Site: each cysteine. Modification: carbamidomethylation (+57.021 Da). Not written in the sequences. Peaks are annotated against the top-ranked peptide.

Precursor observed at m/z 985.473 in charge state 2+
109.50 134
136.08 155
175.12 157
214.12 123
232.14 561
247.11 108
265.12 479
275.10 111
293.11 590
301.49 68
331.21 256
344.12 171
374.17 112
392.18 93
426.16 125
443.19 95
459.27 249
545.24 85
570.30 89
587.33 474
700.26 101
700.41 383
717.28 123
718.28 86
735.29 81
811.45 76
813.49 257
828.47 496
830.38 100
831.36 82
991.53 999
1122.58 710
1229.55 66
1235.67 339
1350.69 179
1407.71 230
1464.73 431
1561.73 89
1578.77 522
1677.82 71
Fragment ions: 175.12 (y1 +R), 232.14 (y2 +G), 331.21 (y3 +V), 459.27 (y4 +Q), 587.33 (y5 +Q), 700.41 (y6 +I), 828.47 (y7 +Q), 991.53 (y8 +Y), 1122.58 (y9 +M), 1235.67 (y10 +L), 1350.69 (y11 +D), 1407.71 (y12 +G), 1464.73 (y13 +G), 1578.77 (y14 +N), 293.11 (b2 +EY), 392.18 (b3 +V), 735.29 (b7), 570.30 (y5-NH3), 811.45 (y7-NH3), 1561.73 (y14-NH3), 275.10 (b2-H2O), 374.17 (b3-H2O), 545.24 (b5-H2O), 717.28 (b7-H2O), 830.38 (b8-H2O), 265.12 (a2), 214.12 (internal-VN), 344.12 (internal-NGGD), 136.08 (Imm-Y)
Candidate peptides: {"EYVNGGDLMYQIQQVGR": 0.99}
Modified residues: none
Elemental formula: C85H132N24O28S
Matched intensity: 88%
Bonds covered: 15 of 16
From protein: Protein kinase C (PRKCB, A0A1D5PUY5)
Location: 420-436
Taxon: Gallus gallus
Precursor neutral mass: 1968.931 Da
Order taken from the database: E1-Y2

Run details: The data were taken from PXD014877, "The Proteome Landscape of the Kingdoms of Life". Digestion: trypsin. Mass spectrometer Q Exactive, fragmentation HCD.